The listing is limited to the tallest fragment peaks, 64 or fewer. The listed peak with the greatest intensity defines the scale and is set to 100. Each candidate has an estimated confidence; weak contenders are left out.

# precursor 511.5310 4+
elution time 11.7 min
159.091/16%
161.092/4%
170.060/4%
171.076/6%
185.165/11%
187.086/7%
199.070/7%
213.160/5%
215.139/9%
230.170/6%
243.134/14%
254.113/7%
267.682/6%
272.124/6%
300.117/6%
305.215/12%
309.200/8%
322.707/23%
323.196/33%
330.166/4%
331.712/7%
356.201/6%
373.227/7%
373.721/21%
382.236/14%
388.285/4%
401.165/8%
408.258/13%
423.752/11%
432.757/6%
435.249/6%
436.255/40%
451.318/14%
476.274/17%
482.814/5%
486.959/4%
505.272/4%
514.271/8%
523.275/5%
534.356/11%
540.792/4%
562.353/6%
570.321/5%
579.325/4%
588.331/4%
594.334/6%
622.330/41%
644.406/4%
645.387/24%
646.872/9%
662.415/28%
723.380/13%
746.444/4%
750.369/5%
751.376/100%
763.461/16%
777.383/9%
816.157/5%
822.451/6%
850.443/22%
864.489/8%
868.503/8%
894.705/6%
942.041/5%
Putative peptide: (tmtpro)-MWEVLESTTQT(-h2o)K(tmtpro) (0.90)
Mods: a TMTpro tag on the N-terminus, dehydration on T11 and a TMTpro tag on K12; Formula: C79[13C]14H149N17[15N]4O27S; Explained intensity: 77%; Bond coverage: 11 of 11; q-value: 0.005; Protein match: Spectrin beta chain, non-erythrocytic 1 (SPTBN1, Q01082); Position in protein: 1361-1372; Species: Homo sapiens; Measured neutral mass: 2042.095 Da
Fragment annotation: [(451.318, "y1"), (534.356, "y2"), (267.682, "y2^2+"), (662.415, "y3"), (331.712, "y3^2+"), (763.461, "y4"), (382.236, "y4^2+"), (432.757, "y5^2+"), (476.274, "y6^2+"), (540.792, "y7^2+"), (646.872, "y9^2+"), (356.201, "y10^4+"), (436.255, "b1"), (622.330, "b2"), (751.376, "b3"), (850.443, "b4"), (644.406, "y3-H2O"), (645.387, "y3-NH3"), (322.707, "y3-H2O^2+"), (323.196, "y3-NH3^2+"), (373.227, "y4-H2O^2+"), (373.721, "y4-NH3^2+"), (423.752, "y5-H2O^2+"), (588.331, "y8-H2O^2+"), (408.258, "a1"), (594.334, "a2"), (723.380, "a3"), (822.451, "a4"), (185.165, "internal VL-CO"), (213.160, "internal VL"), (215.139, "internal LE-CO"), (243.134, "internal LE"), (330.166, "internal LES"), (159.091, "immonium W"), (305.215, "intact tag")]

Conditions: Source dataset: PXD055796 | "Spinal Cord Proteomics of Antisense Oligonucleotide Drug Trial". The sample was taken from Homo sapiens. Recorded for this sample: run type: fraction series; material: spinal cord tissue; extract: high-pH reversed-phase peptide fraction; fraction: 05. Protein digestion was performed with trypsin. Mass spectrometer Orbitrap Astral, fragmentation HCD.